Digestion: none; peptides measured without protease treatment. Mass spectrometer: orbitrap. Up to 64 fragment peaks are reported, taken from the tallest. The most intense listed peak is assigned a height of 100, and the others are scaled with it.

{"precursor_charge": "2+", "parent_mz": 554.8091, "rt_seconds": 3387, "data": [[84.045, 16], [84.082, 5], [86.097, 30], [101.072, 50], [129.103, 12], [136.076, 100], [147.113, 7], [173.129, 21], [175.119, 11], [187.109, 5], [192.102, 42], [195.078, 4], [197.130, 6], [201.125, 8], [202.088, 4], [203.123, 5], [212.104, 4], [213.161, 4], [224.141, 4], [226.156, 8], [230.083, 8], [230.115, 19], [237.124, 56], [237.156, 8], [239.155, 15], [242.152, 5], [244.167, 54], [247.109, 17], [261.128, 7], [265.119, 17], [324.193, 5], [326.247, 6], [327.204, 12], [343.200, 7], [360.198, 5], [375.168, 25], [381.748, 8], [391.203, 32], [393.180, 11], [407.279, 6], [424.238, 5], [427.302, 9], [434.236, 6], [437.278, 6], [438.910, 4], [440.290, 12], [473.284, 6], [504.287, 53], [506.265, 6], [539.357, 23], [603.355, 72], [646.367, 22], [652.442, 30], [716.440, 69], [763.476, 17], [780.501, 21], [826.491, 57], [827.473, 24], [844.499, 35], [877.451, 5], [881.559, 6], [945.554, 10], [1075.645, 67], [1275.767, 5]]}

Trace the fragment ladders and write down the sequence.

The precursor appears at m/z 554.8091 with charge 2+; its neutral mass is 1107.604 Da.

From the C-terminus, the y series, with water plus one proton (19.018) as its origin:
y1 147.113: +128.095 = K
y2 244.167: +97.054 = P
y3 391.203: +147.036 = M(+15.99)
y4 504.287: +113.084 = L/I
y5 603.355: +99.068 = V
y6 716.440: +113.085 = L/I
y7 844.499: +128.059 = Q
y8 945.554: +101.055 = T
Remaining mass between the last y ion and MH+: 163.06 = Y

b series from the N-terminal end, starting value H+ (1.007):
b2 265.119: +264.112 = maybe T + Y; order not shown
b3 393.180: +128.061 = Q
b4 506.265: +113.085 = L/I

Matched to YTQLVLM[+15.9949]PK, 1107.600 Da calc. The masses do not tell L from I, so that choice is not read from the ladders.

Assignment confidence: 99%
Fragment matches: [(147.113, "y(1)"), (244.167, "y(2)"), (391.203, "y(3)"), (504.287, "y(4)"), (603.355, "y(5)"), (716.440, "y(6)"), (844.499, "y(7)"), (945.554, "y(8)"), (473.284, "y(8)²⁺"), (265.119, "b(2)"), (393.180, "b(3)"), (506.265, "b(4)"), (129.103, "y(1)-H2O"), (226.156, "y(2)-H2O"), (327.204, "y(3)-CH4SO"), (440.290, "y(4)-CH4SO"), (539.357, "y(5)-CH4SO"), (652.442, "y(6)-CH4SO"), (780.501, "y(7)-CH4SO"), (827.473, "y(7)-NH3"), (247.109, "b(2)-H2O"), (375.168, "b(3)-H2O"), (237.124, "a(2)"), (212.104, "int. TQ-H2O"), (213.161, "int. LV"), (230.115, "int. TQ"), (242.152, "int. QL"), (261.128, "int. LM[+15.9949]"), (326.247, "int. LVL"), (343.200, "int. TQL"), (360.198, "int. VLM[+15.9949]"), (84.045, "imm. Q-NH3"), (84.082, "imm. K-NH3"), (86.097, "imm. L/I"), (101.072, "imm. Q"), (136.076, "imm. Y")]